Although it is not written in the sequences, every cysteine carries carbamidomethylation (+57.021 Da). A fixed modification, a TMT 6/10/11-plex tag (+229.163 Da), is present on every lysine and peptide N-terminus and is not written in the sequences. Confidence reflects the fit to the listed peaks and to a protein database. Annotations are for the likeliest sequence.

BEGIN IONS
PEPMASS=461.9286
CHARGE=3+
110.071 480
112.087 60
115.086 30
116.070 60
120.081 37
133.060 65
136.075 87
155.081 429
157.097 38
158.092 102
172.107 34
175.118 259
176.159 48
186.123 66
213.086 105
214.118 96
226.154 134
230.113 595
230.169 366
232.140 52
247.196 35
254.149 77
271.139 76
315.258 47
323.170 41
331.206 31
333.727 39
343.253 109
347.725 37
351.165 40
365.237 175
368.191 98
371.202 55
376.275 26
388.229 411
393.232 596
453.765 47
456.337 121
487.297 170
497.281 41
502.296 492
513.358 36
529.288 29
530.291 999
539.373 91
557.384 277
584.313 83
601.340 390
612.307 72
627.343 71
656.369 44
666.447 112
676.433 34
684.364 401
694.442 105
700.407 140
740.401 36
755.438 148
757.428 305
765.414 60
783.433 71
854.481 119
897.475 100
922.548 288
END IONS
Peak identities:
- 175.118: y1 +R
- 232.140: y2 +G
- 331.206: y3 +V
- 388.229: y4 +G
- 487.297: y5 +V
- 601.340: y6 +N
- 700.407: y7 +V
- 757.428: y8 +G
- 854.481: y9 +P
- 393.232: b1 +Y
- 530.291: b2 +H
- 627.343: b3 +P
- 684.364: b4 +G
- 783.433: b5 +V
- 897.475: b6 +N
- 158.092: y1-NH3
- 371.202: y4-NH3
- 584.313: y6-NH3
- 740.401: y8-NH3
- 365.237: a1
- 502.296: a2
- 656.369: a4
- 755.438: a5
- 155.081: internal PG
- 157.097: internal GV
- 186.123: internal VN-CO
- 214.118: internal VN
- 254.149: internal PGV
- 271.139: internal GVN
- 368.191: internal PGVN
- 110.071: imm H
- 112.087: imm R-NH3
- 136.075: imm Y
- 230.169: intact tag
Ranking:
#1 YHPGVNVGVGR: very high
Molecular formula: C59[13C]4H99N18[15N]O16
Calculated mass: 1382.7622 Da
Error: +1.3 ppm
Share of listed intensity explained: 72%
Cleavages seen: 10 of 10
Protein: Large ribosomal subunit protein bL27m (NEMVEDRAFT_v1g246003, A7SLC3)
Location: 76-86
Order taken from the database: none

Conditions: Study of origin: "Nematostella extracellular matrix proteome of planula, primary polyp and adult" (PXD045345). The sample comes from Nematostella vectensis. The sample: material: decellularized mesoglea (extracellular matrix). Proteins were cut into peptides with trypsin. Tandem mass spectra were obtained on Q Exactive.